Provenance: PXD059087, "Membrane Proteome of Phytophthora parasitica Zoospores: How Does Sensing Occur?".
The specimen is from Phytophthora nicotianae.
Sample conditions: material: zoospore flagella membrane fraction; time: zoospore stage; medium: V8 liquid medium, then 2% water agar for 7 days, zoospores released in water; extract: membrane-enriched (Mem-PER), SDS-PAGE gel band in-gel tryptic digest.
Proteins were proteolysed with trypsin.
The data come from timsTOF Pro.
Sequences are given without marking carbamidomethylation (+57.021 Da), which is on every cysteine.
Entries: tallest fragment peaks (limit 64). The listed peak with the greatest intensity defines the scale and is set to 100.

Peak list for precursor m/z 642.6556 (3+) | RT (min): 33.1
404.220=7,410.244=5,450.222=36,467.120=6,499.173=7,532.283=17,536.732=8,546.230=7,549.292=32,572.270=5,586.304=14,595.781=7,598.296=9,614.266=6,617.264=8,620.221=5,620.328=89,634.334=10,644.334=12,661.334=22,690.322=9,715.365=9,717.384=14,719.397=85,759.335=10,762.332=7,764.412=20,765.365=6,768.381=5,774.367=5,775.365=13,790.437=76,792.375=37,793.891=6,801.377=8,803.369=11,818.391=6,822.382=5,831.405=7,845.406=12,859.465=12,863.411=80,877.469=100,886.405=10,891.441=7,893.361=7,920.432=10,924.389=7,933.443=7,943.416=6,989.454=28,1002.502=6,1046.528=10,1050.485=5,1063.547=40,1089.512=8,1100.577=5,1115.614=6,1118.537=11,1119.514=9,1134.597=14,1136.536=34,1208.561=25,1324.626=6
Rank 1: VFGAGATGMAWSAVAVSESK
Chance of being right: 90%
Modifications: none; Monoisotopic mass: 1924.9353 Da; Share of listed intensity explained: 65%; Backbone bonds with an ion: 9 of 19
Fragment matches:
450.222 → y4
549.292 → y5
620.328 → y6
719.397 → y7
790.437 → y8
877.469 → y9
1063.547 → y10
532.283 → y10++
1134.597 → y11
661.334 → b8
792.375 → b9
863.411 → b10
1136.536 → b12
859.465 → y9-H2O
1046.528 → y10-NH3
831.405 → y18-H2O++
586.304 → b7-H2O
774.367 → b9-H2O
845.406 → b10-H2O